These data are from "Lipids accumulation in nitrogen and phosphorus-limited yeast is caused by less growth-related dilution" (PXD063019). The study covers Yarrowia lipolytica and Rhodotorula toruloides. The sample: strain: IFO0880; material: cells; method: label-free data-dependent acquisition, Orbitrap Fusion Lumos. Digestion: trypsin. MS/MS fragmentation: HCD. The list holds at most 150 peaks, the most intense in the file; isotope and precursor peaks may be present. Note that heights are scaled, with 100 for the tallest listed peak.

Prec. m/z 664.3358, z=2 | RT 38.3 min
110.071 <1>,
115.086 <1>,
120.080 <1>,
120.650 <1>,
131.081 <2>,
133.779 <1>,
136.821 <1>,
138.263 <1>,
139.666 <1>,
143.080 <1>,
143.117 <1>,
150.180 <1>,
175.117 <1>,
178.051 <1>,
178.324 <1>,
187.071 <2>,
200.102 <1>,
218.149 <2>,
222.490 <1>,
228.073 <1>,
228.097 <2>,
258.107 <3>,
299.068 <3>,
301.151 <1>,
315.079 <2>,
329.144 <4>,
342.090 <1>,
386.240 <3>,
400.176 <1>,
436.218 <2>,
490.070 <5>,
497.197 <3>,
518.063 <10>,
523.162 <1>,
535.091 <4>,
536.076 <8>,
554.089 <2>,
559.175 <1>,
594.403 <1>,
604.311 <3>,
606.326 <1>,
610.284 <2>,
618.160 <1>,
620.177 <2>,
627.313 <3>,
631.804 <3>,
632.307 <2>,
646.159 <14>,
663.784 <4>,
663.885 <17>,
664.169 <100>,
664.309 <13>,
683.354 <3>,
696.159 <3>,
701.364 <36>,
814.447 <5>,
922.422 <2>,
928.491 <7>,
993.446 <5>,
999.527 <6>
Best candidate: AAGEANLPPASMAK
Confidence in the match: 99%
Also possible: none in contention
PTMs: none
Share of listed intensity explained: 28%
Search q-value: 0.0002
Precursor neutral mass: 1326.657 Da
Assignments:
115.086 a2
143.080 b2
187.071 internal GE
200.102 b3
218.149 y2
258.107 internal AGE
301.151 a4
329.144 b4
400.176 b5
436.218 y4
497.197 b6-NH3
604.311 y6
610.284 b7-NH3
627.313 b7
683.354 y7-H2O
701.364 y7
814.447 y8
928.491 y9
999.527 y10